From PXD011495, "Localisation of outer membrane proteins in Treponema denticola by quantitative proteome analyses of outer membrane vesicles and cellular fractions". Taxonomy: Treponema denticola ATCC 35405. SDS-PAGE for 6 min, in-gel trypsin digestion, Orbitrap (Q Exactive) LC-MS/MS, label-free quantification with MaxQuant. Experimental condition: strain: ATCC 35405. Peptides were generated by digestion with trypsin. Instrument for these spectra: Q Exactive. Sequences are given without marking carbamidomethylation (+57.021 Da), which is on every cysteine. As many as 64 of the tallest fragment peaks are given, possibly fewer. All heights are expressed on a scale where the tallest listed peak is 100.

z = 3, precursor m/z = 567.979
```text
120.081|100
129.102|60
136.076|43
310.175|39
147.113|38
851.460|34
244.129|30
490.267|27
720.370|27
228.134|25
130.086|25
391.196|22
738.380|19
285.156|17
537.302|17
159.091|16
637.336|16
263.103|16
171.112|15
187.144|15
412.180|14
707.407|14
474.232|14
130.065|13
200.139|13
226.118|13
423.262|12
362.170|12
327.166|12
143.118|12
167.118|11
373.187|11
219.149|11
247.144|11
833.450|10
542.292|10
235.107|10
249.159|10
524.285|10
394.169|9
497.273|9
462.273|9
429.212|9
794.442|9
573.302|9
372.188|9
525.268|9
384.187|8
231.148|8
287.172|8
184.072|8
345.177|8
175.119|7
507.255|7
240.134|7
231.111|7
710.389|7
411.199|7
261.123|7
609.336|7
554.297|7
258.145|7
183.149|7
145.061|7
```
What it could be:
- KDFVFTIGSGLNIYK: 0.99
Chemical formula: C81H124N18O22
Calculated monoisotopic mass: 1700.9138 Da
Bond coverage: 12 of 14
From protein: Trigger factor (tig, Q73M39)
Order not shown by the fragments: K1-D2, G10-L11
Fragment assignments: 120.081 = immonium F, 129.102 = y1-18, 130.086 = y1-17, 136.076 = immonium Y, 143.118 = int(IG-28), 145.061 = int(GS), 147.113 = y1, 171.112 = int(IG), 200.139 = int(LN-28), 219.149 = int(FV-28), 226.118 = b2-18, 228.134 = int(LN), 235.107 = int(DF-28), 240.134 = int(IGS-18), 244.129 = b2, 247.144 = int(FV), 258.145 = int(IGS), 263.103 = int(DF), 285.156 = int(GLN), 310.175 = y2, 362.170 = int(DFV), 372.188 = int(SGLN), 373.187 = b3-18, 391.196 = b3, 423.262 = y3, 462.273 = a4, 490.267 = b4, 537.302 = y4, 609.336 = a5, 637.336 = b5, 707.407 = y6, 710.389 = a6, 720.370 = b6-18, 738.380 = b6, 794.442 = y7, 833.450 = b7-18, 851.460 = b7